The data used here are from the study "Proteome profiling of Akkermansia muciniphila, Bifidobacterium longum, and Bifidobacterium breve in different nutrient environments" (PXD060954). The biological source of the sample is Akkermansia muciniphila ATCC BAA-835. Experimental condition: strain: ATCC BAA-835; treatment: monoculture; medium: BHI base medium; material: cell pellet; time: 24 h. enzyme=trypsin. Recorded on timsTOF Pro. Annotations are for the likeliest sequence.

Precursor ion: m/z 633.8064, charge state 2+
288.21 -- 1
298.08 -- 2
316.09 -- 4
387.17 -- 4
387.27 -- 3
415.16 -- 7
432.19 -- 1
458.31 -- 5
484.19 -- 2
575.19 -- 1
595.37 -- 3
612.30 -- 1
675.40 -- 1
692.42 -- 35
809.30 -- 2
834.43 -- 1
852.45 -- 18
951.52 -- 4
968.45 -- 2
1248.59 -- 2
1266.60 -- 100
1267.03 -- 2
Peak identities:
* 288.21 = y2
* 387.27 = y3
* 458.31 = y4
* 595.37 = y5
* 692.42 = y6
* 852.45 = y7
* 951.52 = y8
* 316.09 = b3
* 415.16 = b4
* 575.19 = b5
* 809.30 = b7
* 675.40 = y6-NH3
* 298.08 = b3-H2O
* 387.17 = a4
* 1266.60 = parent
* 432.19 = int(TAVC[+57.0215])
Best candidate: C[+39.9949]TAVC[+57.0215]PHAVIR - moderate